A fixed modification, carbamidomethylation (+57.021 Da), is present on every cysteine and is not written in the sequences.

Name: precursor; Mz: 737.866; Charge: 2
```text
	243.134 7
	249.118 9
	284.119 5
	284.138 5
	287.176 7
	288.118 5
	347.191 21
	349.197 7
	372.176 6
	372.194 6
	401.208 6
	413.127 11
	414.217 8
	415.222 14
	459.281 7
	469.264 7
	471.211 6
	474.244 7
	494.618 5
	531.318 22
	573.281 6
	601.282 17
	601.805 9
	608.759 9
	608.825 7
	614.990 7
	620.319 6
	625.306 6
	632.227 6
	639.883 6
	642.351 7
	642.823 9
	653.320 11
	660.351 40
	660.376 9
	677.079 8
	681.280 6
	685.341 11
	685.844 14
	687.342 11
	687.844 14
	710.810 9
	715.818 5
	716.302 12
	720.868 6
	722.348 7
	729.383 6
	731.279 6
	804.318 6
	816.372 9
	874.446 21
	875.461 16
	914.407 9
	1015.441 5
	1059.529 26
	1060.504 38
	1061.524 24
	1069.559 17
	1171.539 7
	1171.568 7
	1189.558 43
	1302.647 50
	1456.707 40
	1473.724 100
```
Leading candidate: TALEGEDVEAIQ[Deamidated]AK (good)
Modifications: deamidation on Q12
Elemental formula: C62H103N15O26
Matched intensity: 39%
Bond coverage: 10 of 13
Protein: Chaperone protein DnaK (dnaK, P20442)
Position in protein: 569-582
Precursor neutral mass: 1473.717 Da
Residues whose order the peaks leave open: G5-E6, Q12-K14
Peak labels:
```text
	243.134 7 = ?
	249.118 9 = ?
	284.119 5 = ?
	284.138 5 = ?
	287.176 7 = ?
	288.118 5 = ?
	347.191 21 = y3
	349.197 7 = ?
	372.176 6 = ?
	372.194 6 = ?
	401.208 6 = ?
	413.127 11 = ?
	414.217 8 = ?
	415.222 14 = b4
	459.281 7 = ?
	469.264 7 = ?
	471.211 6 = ?
	474.244 7 = ?
	494.618 5 = ?
	531.318 22 = y5
	573.281 6 = ?
	601.282 17 = b6
	601.805 9 = ?
	608.759 9 = ?
	608.825 7 = ?
	614.990 7 = ?
	620.319 6 = ?
	625.306 6 = ?
	632.227 6 = ?
	639.883 6 = ?
	642.351 7 = y6-18
	642.823 9 = y12-18^2
	653.320 11 = ?
	660.351 40 = y6
	660.376 9 = ?
	677.079 8 = ?
	681.280 6 = ?
	685.341 11 = ?
	685.844 14 = ?
	687.342 11 = y13^2
	687.844 14 = y13^2 13C
	710.810 9 = ?
	715.818 5 = ?
	716.302 12 = b7
	720.868 6 = ?
	722.348 7 = ?
	729.383 6 = ?
	731.279 6 = ?
	804.318 6 = ?
	816.372 9 = ?
	874.446 21 = y8
	875.461 16 = ?
	914.407 9 = ?
	1015.441 5 = b10
	1059.529 26 = ?
	1060.504 38 = y10
	1061.524 24 = ?
	1069.559 17 = ?
	1171.539 7 = y11-18
	1171.568 7 = ?
	1189.558 43 = y11
	1302.647 50 = y12
	1456.707 40 = ?
	1473.724 100 = ?
```

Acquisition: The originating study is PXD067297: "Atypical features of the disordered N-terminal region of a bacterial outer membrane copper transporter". Sample origin: Caulobacter vibrioides NA1000. Sample details: strain: NA1000; medium: PYE. Proteolysis: trypsin. Instrument | timsTOF Pro.